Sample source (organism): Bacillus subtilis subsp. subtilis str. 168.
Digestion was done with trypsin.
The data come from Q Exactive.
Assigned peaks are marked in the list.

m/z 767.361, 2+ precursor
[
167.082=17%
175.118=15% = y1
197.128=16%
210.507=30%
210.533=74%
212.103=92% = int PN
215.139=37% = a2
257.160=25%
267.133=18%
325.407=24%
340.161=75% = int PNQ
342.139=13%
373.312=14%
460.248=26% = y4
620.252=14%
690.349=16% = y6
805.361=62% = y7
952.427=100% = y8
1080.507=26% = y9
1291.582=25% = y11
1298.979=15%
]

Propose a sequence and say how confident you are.
ELPNQFDTEVGER (99%)

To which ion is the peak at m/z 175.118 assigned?
m/z 175.118, ion y1, the last residue (R), charge 1+.

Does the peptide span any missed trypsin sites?
No, none.

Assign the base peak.
The peak at m/z 952.427 is y8: the last 8 residues (FDTEVGER), charge 1+.

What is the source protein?
Multidrug resistance ABC transporter ATP-binding/permease protein BmrA (bmrA, O06967), residues 463 to 475.